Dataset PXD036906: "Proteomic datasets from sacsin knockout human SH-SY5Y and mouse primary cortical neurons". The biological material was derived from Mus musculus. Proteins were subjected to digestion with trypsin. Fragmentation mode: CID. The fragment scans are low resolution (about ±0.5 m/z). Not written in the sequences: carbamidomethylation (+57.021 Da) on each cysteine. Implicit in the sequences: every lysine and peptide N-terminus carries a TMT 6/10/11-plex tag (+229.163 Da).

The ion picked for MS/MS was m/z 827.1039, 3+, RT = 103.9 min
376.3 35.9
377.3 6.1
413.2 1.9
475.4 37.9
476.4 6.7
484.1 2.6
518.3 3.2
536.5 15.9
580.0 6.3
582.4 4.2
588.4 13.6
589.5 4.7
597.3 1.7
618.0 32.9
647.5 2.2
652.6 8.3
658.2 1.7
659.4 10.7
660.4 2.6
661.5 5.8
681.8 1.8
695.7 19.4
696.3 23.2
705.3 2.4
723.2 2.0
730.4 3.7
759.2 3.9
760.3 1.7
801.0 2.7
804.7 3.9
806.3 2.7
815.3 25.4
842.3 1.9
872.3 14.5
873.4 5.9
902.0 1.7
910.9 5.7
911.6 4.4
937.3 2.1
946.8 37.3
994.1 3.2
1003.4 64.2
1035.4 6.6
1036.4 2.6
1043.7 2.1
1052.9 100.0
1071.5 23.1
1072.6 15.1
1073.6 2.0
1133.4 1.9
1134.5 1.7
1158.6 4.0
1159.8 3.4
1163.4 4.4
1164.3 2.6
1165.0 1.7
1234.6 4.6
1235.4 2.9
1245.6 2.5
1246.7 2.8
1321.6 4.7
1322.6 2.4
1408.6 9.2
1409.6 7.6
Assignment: DGDEIIYQASSPDEAALVK, probability 99%
Modified residues: only the fixed ones
Error: +0.1 ppm
Precursor neutral mass: 2478.290 Da
Order taken from the database: D1-I5, P12-E14
Ions assigned:
376.3 35.9 [y1+]
377.3 6.1 [y1+ isotope]
413.2 1.9 [?]
475.4 37.9 [y2+]
476.4 6.7 [y2+ isotope]
484.1 2.6 [?]
518.3 3.2 [?]
536.5 15.9 [y8++]
580.0 6.3 [y9++]
582.4 4.2 [?]
588.4 13.6 [y3+]
589.5 4.7 [y3+ isotope]
597.3 1.7 [?]
618.0 32.9 [b9++]
647.5 2.2 [?]
652.6 8.3 [b10-H2O++]
658.2 1.7 [?]
659.4 10.7 [y4+]
660.4 2.6 [y4+ isotope]
661.5 5.8 [?]
681.8 1.8 [?]
695.7 19.4 [b11-H2O++]
696.3 23.2 [?]
705.3 2.4 [?]
723.2 2.0 [?]
730.4 3.7 [y5+]
759.2 3.9 [b5+]
760.3 1.7 [b5+ isotope]
801.0 2.7 [?]
804.7 3.9 [?]
806.3 2.7 [?]
815.3 25.4 [?]
842.3 1.9 [?]
872.3 14.5 [b6+]
873.4 5.9 [b6+ isotope]
902.0 1.7 [?]
910.9 5.7 [b15++]
911.6 4.4 [?]
937.3 2.1 [?]
946.8 37.3 [b16++]
994.1 3.2 [b17-H2O++]
1003.4 64.2 [b17++]
1035.4 6.6 [b7+]
1036.4 2.6 [b7+ isotope]
1043.7 2.1 [?]
1052.9 100.0 [b18++]
1071.5 23.1 [y8+]
1072.6 15.1 [y8+ isotope]
1073.6 2.0 [?]
1133.4 1.9 [?]
1134.5 1.7 [?]
1158.6 4.0 [y9+]
1159.8 3.4 [?]
1163.4 4.4 [b8+]
1164.3 2.6 [b8+ isotope]
1165.0 1.7 [?]
1234.6 4.6 [b9+]
1235.4 2.9 [b9+ isotope]
1245.6 2.5 [y10+]
1246.7 2.8 [?]
1321.6 4.7 [b10+]
1322.6 2.4 [b10+ isotope]
1408.6 9.2 [b11+]
1409.6 7.6 [b11+ isotope]